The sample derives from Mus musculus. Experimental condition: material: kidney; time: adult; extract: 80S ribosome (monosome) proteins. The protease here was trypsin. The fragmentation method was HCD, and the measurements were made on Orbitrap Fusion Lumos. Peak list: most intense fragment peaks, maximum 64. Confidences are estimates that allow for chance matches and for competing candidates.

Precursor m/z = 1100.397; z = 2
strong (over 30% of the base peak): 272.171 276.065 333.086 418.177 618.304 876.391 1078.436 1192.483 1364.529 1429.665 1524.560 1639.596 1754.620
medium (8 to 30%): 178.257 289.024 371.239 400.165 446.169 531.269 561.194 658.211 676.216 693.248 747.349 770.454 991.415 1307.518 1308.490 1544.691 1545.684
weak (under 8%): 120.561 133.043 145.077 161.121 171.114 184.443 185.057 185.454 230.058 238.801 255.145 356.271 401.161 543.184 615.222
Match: C[+57.0215]DGIDDC[+57.0215]GDNSDEESC[+57.0215]VPR [0.99]
Modifications: carbamidomethylation on C1, carbamidomethylation on C7 and carbamidomethylation on C16
Intensity explained: 79%
Bonds covered: 16 of 18
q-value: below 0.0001
Organism: Mus musculus
Measured neutral mass: 2198.779 Da
Fragment assignments: [(272.17, "y2"), (371.24, "y3"), (531.27, "y4"), (618.30, "y5"), (747.35, "y6"), (876.39, "y7"), (991.42, "y8"), (1078.44, "y9"), (1192.48, "y10"), (1307.52, "y11"), (1364.53, "y12"), (1524.56, "y13"), (1639.60, "y14"), (1754.62, "y15"), (276.07, "b2"), (333.09, "b3"), (446.17, "b4"), (561.19, "b5"), (676.22, "b6"), (255.15, "y2-NH3"), (543.18, "b5-H2O"), (658.21, "b6-H2O"), (133.04, "a1"), (418.18, "a4"), (171.11, "int. GI")]